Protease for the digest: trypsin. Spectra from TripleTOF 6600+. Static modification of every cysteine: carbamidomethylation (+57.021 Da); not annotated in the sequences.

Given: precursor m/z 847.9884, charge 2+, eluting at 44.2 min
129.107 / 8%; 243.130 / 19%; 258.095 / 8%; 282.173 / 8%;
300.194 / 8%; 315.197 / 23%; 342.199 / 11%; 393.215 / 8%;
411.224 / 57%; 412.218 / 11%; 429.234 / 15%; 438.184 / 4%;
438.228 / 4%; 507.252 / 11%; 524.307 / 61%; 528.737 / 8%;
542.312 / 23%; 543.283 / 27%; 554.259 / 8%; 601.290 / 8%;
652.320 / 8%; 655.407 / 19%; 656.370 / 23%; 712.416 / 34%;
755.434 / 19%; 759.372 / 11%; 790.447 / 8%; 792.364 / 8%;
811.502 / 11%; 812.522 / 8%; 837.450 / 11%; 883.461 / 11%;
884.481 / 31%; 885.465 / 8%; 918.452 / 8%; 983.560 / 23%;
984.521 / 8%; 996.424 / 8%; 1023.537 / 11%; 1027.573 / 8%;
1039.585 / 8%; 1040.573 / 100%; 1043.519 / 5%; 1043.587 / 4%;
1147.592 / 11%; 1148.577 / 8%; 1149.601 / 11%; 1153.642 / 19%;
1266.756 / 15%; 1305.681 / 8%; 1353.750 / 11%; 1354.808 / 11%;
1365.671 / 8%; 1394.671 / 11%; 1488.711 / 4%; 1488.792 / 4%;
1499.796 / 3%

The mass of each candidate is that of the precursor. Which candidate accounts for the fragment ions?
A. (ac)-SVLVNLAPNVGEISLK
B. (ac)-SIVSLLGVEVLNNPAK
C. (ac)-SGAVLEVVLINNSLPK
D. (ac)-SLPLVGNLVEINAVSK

(ac)-SIVSLLGVEVLNNPAK, option B. Matched b and y ions: 3 for A, 18 for B, 0 for C and 1 for D.

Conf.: 99%
Fragment matches: 243.130 is b2, 315.197 is y3, 342.199 is b3, 411.224 is b4-H2O, 412.218 is y4-NH3, 429.234 is b4, 524.307 is b5-H2O, 542.312 is b5, 543.283 is y5, 655.407 is b6, 656.370 is y6, 712.416 is b7, 755.434 is y7, 811.502 is b8, 884.481 is y8, 983.560 is y9, 1023.537 is y10-NH3, 1039.585 is b10, 1040.573 is y10, 1153.642 is y11, 1266.756 is y12, 1353.750 is y13